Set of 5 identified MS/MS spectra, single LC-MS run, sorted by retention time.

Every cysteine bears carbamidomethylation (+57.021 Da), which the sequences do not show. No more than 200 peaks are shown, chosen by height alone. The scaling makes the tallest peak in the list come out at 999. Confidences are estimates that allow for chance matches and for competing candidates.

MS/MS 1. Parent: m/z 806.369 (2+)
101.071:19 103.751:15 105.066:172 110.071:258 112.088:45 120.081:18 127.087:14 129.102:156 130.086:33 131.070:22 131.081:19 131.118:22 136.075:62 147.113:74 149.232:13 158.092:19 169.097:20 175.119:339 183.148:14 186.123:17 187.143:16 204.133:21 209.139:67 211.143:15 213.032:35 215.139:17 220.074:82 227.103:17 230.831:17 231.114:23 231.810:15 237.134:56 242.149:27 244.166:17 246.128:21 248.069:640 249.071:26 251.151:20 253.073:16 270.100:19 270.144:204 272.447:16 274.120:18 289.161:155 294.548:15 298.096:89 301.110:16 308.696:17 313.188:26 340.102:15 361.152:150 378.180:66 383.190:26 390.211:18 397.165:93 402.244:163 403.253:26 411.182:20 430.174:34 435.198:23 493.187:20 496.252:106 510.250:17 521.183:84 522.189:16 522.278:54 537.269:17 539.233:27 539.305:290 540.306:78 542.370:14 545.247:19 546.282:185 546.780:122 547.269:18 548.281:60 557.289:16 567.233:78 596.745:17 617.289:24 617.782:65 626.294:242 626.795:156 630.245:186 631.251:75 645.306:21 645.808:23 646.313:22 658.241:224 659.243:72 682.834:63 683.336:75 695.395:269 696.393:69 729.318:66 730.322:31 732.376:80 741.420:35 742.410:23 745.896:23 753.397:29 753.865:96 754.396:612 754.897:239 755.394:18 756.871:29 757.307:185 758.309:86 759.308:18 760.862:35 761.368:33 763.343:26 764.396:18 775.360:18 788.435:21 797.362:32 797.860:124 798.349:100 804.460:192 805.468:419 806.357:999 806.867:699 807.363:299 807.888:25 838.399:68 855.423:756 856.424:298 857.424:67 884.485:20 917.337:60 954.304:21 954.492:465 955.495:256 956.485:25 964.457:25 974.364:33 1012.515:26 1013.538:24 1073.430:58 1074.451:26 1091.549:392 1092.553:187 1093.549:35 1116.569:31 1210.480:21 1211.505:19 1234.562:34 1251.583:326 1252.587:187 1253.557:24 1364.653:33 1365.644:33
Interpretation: SCICHVCGVHLNR
Match probability: 0.99
Species: Homo sapiens
Assignments:
Imm-H	110.071
Imm-R-NH3	112.088
y1-NH3	158.092
y1	175.119
int HV-CO	209.139
a2	220.074
int HV	237.134
int CI-CO	246.128
b2	248.069
b2 iso1	249.071
int HL	251.151
int CH-CO	270.100
int CI	274.120
y2	289.161
int CH	298.096
b3	361.152
int CHV	397.165
y3	402.244
int ICH	411.182
a4	493.187
int ICHV	510.250
b4	521.183
b4 iso1	522.189
y4-NH3	522.278
y4	539.305
y4 iso1	540.306
y9²⁺	546.282
y9²⁺ iso1	546.780
b10-H2O²⁺	596.745
y10-NH3²⁺	617.782
y10²⁺	626.294
y10²⁺ iso1	626.795
a5	630.245
a5 iso1	631.251
b5	658.241
b5 iso1	659.243
y11²⁺	682.834
y11²⁺ iso1	683.336
y6	695.395
y6 iso1	696.393
a6	729.318
a6 iso1	730.322
b6	757.307
b6 iso1	758.309
b6 iso2	759.308
prec-H2O²⁺	797.362
prec-NH3²⁺	797.860
y7-NH3	838.399
y7	855.423
y7 iso1	856.424
y7 iso2	857.424
b7	917.337
y8	954.492
y8 iso1	955.495
b8	974.364
b9	1073.430
y9	1091.549
y9 iso1	1092.553
y9 iso2	1093.549
b10	1210.480
y10-NH3	1234.562
y10	1251.583
y10 iso1	1252.587
y11	1364.653

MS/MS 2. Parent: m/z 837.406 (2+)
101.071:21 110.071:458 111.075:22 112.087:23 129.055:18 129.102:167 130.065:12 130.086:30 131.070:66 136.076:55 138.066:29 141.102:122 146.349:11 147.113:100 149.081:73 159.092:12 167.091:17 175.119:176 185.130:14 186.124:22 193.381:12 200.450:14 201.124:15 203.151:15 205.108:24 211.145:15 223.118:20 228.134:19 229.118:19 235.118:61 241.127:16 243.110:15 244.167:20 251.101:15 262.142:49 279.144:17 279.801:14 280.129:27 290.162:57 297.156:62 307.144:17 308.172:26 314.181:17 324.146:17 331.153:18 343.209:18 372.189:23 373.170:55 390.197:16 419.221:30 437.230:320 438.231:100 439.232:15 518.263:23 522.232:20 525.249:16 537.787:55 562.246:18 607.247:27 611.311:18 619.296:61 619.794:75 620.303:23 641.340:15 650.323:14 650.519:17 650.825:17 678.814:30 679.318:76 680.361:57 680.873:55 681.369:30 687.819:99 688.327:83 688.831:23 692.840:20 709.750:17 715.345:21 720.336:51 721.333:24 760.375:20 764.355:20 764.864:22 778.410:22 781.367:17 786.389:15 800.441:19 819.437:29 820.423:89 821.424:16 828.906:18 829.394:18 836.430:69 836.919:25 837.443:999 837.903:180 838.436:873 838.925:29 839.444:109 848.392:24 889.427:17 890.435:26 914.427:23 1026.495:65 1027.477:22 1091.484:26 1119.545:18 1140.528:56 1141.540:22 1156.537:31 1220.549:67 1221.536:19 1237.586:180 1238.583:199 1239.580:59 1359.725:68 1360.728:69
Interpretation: LWHPNHEELQQDK
Match probability: 0.99
Species: Homo sapiens
Assignments:
Imm-Q	101.071
Imm-H	110.071
Imm-H iso1	111.075
y1-H2O	129.102
y1-NH3	130.086
y1	147.113
Imm-W	159.092
int HP	235.118
y2	262.142
int WH	324.146
y3-H2O	372.189
y3-NH3	373.170
y3	390.197
b3-H2O	419.221
b3	437.230
b3 iso1	438.231
b3 iso2	439.232
y4	518.263
b8²⁺	522.232
y9-NH3²⁺	562.246
int PNHEE	607.247
y10²⁺	619.296
y10²⁺ iso1	619.794
y11-H2O²⁺	678.814
y11-NH3²⁺	679.318
y11²⁺	687.819
int PNHEEL	720.336
int PNHEEL iso1	721.333
y6	760.375
b12²⁺	764.355
prec-NH3²⁺	828.906
y7	889.427
b7	914.427
y8	1026.495
y9	1140.528
y9 iso1	1141.540
b9	1156.537
y10-NH3	1220.549
y10	1237.586
y10 iso1	1238.583
y10 iso2	1239.580

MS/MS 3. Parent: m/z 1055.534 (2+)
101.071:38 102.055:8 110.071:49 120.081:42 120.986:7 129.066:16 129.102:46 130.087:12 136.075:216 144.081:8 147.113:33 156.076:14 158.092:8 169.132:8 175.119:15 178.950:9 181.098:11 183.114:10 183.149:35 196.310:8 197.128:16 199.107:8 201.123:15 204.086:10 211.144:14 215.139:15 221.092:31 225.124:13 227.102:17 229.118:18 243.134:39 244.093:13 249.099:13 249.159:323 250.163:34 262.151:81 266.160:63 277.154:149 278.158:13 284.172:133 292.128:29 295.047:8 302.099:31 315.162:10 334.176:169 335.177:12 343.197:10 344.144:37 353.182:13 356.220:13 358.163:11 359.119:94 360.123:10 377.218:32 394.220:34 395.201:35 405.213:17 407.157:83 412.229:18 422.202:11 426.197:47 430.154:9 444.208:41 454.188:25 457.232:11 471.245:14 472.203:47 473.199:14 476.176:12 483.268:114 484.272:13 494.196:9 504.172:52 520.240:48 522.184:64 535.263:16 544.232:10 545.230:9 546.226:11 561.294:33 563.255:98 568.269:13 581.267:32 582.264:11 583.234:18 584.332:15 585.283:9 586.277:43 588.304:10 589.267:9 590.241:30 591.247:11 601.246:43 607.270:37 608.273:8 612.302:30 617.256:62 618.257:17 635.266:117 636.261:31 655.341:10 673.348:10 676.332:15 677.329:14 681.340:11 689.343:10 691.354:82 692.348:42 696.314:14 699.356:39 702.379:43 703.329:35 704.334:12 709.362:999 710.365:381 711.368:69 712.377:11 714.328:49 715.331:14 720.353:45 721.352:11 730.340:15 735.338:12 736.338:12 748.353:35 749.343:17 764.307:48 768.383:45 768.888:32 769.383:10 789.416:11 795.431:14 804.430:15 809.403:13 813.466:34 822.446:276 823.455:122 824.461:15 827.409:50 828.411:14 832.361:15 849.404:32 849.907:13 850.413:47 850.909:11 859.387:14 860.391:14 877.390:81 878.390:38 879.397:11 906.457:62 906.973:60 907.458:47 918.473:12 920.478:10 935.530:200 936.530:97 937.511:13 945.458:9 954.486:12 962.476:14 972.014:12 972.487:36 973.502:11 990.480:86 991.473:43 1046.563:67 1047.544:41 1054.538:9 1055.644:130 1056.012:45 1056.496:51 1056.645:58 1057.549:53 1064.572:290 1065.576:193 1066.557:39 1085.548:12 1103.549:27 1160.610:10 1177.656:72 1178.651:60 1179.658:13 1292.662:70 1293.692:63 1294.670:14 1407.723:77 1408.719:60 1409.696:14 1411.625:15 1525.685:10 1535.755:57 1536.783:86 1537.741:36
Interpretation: [Acetyl]-QKIYGADDIELLPEAQHK
Match probability: 0.90
Species: Homo sapiens
Assignments:
Imm-Q	101.071
Imm-E	102.055
Imm-H	110.071
int GA	129.066
y1-H2O	129.102
y1-NH3	130.087
Imm-Y	136.075
y1	147.113
int LP-CO	183.149
int PE-CO	199.107
int DI-CO	201.123
int LP	211.144
int IE-CO	215.139
int YG	221.092
int IE-H2O	225.124
int PE	227.102
int DI	229.118
int IE	243.134
int GAD	244.093
int IY-CO	249.159
int IY-CO iso1	250.163
y2-H2O	266.160
int IY	277.154
int IY iso1	278.158
y2	284.172
int YGA	292.128
int ADD	302.099
int IYG	334.176
int IYG iso1	335.177
int DDI	344.144
int IEL	356.220
int DIE	358.163
int GADD	359.119
int GADD iso1	360.123
y3-H2O	394.220
y3-NH3	395.201
int IYGA	405.213
int YGAD	407.157
y3	412.229
int PEAQ	426.197
int DIEL	471.245
y4	483.268
y4 iso1	484.272
int PEAQH	563.255
y5	612.302
y6-H2O	691.354
y6	709.362
y6 iso1	710.365
y6 iso2	711.368
y6 iso3	712.377
y14²⁺	768.383
y14²⁺ iso1	768.888
y14²⁺ iso2	769.383
y7-H2O	804.430
y7	822.446
y7 iso1	823.455
y7 iso2	824.461
y16²⁺	906.457
y8	935.530
y8 iso1	936.530
y9-H2O	1046.563
y9-NH3	1047.544
y9	1064.572
y9 iso1	1065.576
y10	1177.656
y10 iso1	1178.651
y10 iso2	1179.658
y11	1292.662
y12	1407.723
y12 iso1	1408.719
y14	1535.755

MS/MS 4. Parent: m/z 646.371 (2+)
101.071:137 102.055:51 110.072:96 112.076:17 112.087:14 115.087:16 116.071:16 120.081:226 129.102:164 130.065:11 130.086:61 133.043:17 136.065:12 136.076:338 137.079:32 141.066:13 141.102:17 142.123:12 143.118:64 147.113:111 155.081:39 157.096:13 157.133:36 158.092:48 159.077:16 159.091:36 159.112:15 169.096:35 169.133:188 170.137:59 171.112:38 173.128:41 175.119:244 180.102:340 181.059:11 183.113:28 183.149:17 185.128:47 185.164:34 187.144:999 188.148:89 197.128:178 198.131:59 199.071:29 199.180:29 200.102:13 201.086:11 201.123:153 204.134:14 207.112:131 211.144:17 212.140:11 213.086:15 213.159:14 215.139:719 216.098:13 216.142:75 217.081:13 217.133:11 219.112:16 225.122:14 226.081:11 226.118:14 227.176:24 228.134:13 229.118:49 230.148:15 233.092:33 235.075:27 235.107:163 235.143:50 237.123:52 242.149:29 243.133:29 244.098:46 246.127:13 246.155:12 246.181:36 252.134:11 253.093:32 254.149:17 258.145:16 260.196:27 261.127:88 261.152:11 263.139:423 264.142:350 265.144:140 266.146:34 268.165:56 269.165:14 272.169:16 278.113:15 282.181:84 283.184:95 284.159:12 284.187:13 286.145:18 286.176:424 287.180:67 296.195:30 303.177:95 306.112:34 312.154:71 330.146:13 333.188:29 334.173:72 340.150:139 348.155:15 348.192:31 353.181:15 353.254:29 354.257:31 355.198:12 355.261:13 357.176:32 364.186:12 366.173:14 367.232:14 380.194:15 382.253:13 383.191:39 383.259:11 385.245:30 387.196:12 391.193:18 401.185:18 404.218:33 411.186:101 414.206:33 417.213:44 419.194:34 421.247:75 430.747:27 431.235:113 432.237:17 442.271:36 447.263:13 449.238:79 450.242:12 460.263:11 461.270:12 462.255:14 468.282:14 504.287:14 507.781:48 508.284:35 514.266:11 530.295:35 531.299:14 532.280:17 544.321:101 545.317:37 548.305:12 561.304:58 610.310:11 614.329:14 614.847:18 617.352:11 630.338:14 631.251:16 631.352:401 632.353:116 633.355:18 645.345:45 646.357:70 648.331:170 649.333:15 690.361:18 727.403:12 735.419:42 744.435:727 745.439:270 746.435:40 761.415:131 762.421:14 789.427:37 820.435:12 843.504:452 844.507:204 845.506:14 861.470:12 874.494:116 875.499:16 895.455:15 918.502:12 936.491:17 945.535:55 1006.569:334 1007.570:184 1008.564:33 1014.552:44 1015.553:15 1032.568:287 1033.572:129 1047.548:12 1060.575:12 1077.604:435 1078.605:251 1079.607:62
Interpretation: TLAYVISLQGAR
Match probability: 0.99
Species: Homo sapiens
Assignments:
Imm-Q	101.071
Imm-R-NH3	112.087
Imm-Y	136.076
Imm-Y iso1	137.079
int LA-CO	157.133
y1-NH3	158.092
int IS-CO	173.128
y1	175.119
int IS-H2O	183.113
int LA	185.128
int VI-CO	185.164
a2	187.144
a2 iso1	188.148
b2-H2O	197.128
b2-H2O iso1	198.131
int IS	201.123
int AY-CO	207.112
int VI	213.159
b2	215.139
b2 iso1	216.142
int AY	235.107
int YV-CO	235.143
int LQ	242.149
y2	246.155
int YV	263.139
b3-H2O	268.165
b3-H2O iso1	269.165
b3	286.176
b3 iso1	287.180
y3	303.177
int AYV	334.173
int LAY	348.192
y4-NH3	414.206
a4	421.247
y4	431.235
y4 iso1	432.237
int LAYV	447.263
b4	449.238
b4 iso1	450.242
b5-H2O	530.295
b5-H2O iso1	531.299
y5	544.321
b5	548.305
y6-NH3	614.329
y6	631.352
y6 iso1	632.353
y6 iso2	633.355
y7-NH3	727.403
y7	744.435
y7 iso1	745.439
y8	843.504
y8 iso1	844.507
y8 iso2	845.506
y9	1006.569
y9 iso1	1007.570
y10-NH3	1060.575
y10	1077.604
y10 iso1	1078.605
y10 iso2	1079.607

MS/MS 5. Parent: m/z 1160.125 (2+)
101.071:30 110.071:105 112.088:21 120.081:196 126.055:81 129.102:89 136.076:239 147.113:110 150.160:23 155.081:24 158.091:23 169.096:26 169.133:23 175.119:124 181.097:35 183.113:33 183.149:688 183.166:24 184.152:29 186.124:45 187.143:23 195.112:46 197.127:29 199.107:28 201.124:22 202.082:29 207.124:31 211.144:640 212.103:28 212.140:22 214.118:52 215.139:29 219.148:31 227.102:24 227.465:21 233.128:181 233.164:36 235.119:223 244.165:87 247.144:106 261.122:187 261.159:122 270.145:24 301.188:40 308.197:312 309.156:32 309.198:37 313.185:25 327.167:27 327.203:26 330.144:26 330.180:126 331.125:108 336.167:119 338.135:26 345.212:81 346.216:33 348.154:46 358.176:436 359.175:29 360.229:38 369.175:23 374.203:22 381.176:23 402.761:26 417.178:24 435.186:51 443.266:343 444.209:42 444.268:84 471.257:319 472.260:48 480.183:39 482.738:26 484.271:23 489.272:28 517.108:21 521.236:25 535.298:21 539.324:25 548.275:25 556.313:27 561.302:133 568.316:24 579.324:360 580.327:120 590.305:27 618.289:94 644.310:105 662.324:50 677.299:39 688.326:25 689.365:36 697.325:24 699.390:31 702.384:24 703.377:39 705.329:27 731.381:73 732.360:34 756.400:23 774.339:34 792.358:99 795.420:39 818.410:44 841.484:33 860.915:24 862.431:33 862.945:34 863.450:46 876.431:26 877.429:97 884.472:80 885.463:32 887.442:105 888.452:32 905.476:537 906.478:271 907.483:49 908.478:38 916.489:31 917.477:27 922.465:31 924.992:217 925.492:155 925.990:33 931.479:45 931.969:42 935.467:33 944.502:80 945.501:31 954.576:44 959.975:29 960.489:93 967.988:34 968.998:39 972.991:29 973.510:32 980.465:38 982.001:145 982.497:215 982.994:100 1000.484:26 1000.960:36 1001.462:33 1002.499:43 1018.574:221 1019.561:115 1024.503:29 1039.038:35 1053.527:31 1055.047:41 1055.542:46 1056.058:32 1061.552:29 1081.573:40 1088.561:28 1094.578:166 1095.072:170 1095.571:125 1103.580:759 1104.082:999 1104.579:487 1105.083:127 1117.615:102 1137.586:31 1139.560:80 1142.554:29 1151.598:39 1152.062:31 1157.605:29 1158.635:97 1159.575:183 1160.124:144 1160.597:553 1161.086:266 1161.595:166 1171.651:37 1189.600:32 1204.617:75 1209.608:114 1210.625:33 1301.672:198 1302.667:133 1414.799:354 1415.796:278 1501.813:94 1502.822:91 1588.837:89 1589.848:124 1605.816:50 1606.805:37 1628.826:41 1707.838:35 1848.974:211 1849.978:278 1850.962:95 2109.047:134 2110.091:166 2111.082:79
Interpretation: LPPYPYSSPSLVLPTQPHTPK
Match probability: 0.99
Species: Homo sapiens
Assignments:
Imm-Q	101.071
Imm-H	110.071
y1-H2O	129.102
Imm-Y	136.076
y1	147.113
int PT-H2O	181.097
int SL-H2O	183.113
a2	183.149
a2 iso1	184.152
int PP	195.112
int PT	199.107
int SL	201.124
int PH-CO	207.124
b2	211.144
int PY-CO	233.128
int PH	235.119
y2	244.165
int PY	261.122
b3	308.197
int PTQ-H2O	309.156
b3 iso1	309.198
int PTQ	327.167
y3-H2O	327.203
int PYS-H2O	330.144
int PHT	336.167
int YSS	338.135
y3	345.212
y3 iso1	346.216
int PYS	348.154
int PPY	358.176
int PYSS	435.186
a4	443.266
a4 iso1	444.268
b4	471.257
b4 iso1	472.260
int PYPY	521.236
y5-H2O	561.302
b5	568.316
y5	579.324
y5 iso1	580.327
int PPYPY	618.289
int PTQPHT	662.324
y6-H2O	689.365
y13-NH3²⁺	699.390
a6	703.377
b6	731.381
b7	818.410
b8-H2O	887.442
b8-H2O iso1	888.452
y8	905.476
y8 iso1	906.478
y8 iso2	907.483
y8 iso3	908.478
y17-NH3²⁺	916.489
y17²⁺	924.992
y17²⁺ iso1	925.492
y17²⁺ iso2	925.990
b9	1002.499
y9	1018.574
y19²⁺	1055.047
y19²⁺ iso1	1055.542
y20-H2O²⁺	1094.578
y20-H2O²⁺ iso1	1095.072
y20-H2O²⁺ iso2	1095.571
y20²⁺	1103.580
y20²⁺ iso1	1104.082
y20²⁺ iso2	1104.579
y20²⁺ iso3	1105.083
y10	1117.615
prec-NH3²⁺	1151.598
prec²⁺	1160.124
b12	1301.672
b12 iso1	1302.667
y13	1414.799
y13 iso1	1415.796
y14	1501.813
y14 iso1	1502.822
y15	1588.837
y15 iso1	1589.848
y17	1848.974
y17 iso1	1849.978

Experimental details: organism=Homo sapiens. The sample: run type: fraction series; strain: MHCC97H; material: cells; health: hepatocellular carcinoma; method: Q Exactive, data-dependent LC-MS/MS. These are HCD spectra.